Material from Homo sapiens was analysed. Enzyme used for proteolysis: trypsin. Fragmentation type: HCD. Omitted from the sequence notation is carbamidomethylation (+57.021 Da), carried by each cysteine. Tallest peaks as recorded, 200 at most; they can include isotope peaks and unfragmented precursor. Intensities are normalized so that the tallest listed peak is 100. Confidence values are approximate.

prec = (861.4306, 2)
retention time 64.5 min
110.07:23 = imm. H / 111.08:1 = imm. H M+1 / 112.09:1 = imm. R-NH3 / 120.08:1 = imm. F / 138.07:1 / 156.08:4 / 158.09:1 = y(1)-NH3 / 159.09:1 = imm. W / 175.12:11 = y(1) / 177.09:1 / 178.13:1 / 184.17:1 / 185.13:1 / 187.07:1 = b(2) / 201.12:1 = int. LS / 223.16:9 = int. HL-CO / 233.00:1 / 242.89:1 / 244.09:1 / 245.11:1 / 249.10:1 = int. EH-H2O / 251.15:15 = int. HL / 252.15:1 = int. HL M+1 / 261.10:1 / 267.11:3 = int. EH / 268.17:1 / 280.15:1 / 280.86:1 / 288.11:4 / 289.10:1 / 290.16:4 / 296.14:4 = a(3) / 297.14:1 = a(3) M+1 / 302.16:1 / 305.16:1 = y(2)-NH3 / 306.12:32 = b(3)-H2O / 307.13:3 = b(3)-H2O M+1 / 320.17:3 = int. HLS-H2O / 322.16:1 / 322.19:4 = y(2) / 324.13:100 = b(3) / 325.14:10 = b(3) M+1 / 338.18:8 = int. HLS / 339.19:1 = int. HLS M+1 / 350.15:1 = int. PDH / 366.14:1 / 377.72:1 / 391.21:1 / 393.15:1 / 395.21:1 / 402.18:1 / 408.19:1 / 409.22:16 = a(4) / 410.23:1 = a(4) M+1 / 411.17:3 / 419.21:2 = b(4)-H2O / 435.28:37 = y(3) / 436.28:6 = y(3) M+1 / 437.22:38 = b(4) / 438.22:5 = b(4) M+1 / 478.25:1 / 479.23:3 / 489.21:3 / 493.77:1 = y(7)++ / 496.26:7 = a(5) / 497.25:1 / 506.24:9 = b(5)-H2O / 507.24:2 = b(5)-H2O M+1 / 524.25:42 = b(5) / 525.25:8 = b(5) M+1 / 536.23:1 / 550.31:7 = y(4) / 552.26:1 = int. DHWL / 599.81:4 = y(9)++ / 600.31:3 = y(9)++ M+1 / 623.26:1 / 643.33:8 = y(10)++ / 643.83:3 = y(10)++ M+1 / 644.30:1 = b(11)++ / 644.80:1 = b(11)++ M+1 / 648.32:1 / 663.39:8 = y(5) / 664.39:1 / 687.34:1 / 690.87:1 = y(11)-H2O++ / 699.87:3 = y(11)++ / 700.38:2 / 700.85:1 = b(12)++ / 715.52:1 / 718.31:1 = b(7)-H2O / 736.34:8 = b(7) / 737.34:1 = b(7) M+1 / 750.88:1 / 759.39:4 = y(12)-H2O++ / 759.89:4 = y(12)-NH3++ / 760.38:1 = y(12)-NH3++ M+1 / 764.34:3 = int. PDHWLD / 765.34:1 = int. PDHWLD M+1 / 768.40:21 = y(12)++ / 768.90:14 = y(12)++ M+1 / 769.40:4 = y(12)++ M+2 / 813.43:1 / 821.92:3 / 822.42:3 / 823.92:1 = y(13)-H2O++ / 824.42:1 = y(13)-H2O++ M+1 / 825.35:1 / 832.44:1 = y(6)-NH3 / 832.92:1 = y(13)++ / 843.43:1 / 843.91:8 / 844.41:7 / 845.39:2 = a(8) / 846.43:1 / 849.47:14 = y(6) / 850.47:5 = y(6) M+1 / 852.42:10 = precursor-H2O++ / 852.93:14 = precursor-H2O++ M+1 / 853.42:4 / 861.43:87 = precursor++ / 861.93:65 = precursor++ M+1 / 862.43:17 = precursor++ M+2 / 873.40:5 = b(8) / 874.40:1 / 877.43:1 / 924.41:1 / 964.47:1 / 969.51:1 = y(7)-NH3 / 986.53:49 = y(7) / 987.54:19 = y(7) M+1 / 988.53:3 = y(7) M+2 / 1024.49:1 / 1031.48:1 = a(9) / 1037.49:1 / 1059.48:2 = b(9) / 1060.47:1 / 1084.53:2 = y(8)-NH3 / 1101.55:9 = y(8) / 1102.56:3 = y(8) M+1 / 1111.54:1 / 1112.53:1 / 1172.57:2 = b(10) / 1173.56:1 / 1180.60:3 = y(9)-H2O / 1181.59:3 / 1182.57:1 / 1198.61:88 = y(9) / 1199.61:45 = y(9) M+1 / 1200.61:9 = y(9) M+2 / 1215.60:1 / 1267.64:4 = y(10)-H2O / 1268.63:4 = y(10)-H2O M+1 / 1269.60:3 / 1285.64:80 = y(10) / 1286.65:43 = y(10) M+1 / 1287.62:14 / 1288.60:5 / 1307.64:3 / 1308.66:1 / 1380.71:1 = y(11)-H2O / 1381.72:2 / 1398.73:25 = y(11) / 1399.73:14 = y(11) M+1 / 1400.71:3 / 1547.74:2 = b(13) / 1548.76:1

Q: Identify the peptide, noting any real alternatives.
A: GEHLSPDHWLDLFR
Est. probability: 0.99

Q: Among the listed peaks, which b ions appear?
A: b2, b3, b4, b5, b7, b8, b9, b10, b11, b12 and b13.

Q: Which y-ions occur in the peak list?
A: y1, y2, y3, y4, y5, y6, y7, y8, y9, y10, y11, y12 and y13.

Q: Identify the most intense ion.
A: For m/z 324.13, the assignment is b(3): the first 3 residues (GEH), charge 1+.